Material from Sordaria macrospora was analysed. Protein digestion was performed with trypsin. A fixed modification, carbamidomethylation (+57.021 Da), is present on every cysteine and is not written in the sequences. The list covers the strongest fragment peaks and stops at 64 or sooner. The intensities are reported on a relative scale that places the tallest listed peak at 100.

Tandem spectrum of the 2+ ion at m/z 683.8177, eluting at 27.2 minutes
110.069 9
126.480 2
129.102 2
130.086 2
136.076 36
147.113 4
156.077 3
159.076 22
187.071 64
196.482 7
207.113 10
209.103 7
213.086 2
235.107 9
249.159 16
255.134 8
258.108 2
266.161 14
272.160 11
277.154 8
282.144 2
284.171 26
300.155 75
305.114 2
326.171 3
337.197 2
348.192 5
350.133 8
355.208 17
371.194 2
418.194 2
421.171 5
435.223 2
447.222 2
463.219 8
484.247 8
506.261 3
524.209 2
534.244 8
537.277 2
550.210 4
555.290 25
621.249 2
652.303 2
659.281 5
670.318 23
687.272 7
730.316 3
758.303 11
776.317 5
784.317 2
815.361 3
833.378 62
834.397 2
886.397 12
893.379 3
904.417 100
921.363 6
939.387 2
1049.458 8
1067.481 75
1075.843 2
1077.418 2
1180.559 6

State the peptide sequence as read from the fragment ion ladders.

The precursor at m/z 683.8177 with charge 2+ has a neutral mass of 1365.621 Da.

Here is the y series, read from the C-terminus and starting from water plus a proton (19.018):
y1 147.113: +128.095 = K
y2 284.171: +137.058 = H
y3 355.208: +71.037 = A
y4 484.247: +129.039 = E
y5 555.290: +71.043 = A
y6 670.318: +115.028 = D
y7 833.378: +163.060 = Y
y8 904.417: +71.039 = A
y9 1067.481: +163.064 = Y
y10 1180.559: +113.078 = L/I
Going from the last y ion to the whole peptide (MH+): 186.07 = a gap, perhaps W, or A + D, or E + G

The b ladder begins at 1.007 (a proton) and is read from the N-terminus:
b(n) 187.071: +186.064 = a gap, perhaps W, or A + D, or E + G
b(n) 300.155: +113.084 = L/I
b(n) 463.219: +163.064 = Y

Putting the steps together: <186.064>LYAYDAEAHK. This is not a full sequence. Mass does not tell L from I, so L stands for either.

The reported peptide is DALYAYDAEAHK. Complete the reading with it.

DA weighs 186.064, for the gap of 186.064.
Whole peptide: calculated 1365.620 Da, measured 1365.621.

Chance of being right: 0.99
Identified fragments: 110.07 [immonium H], 129.10 [y_1-18], 130.09 [y_1-17], 136.08 [immonium Y], 147.11 [y_1], 159.08 [a_2], 187.07 [b_2], 207.11 [internal-YA-28], 209.10 [internal-AH], 235.11 [internal-YA], 249.16 [internal-LY-28], 266.16 [y_2-18], 272.16 [a_3], 277.15 [internal-LY], 282.14 [b_3-18], 284.17 [y_2], 300.16 [b_3], 337.20 [y_3-18], 348.19 [internal-ALY], 350.13 [internal-AYD], 355.21 [y_3], 421.17 [internal-AYDA], 435.22 [a_4], 463.22 [b_4], 484.25 [y_4], 534.24 [y_9^2], 537.28 [y_5-18], 555.29 [y_5], 652.30 [y_6-18], 670.32 [y_6], 815.36 [y_7-18], 833.38 [y_7], 886.40 [y_8-18], 904.42 [y_8], 1049.46 [y_9-18], 1067.48 [y_9], 1180.56 [y_10]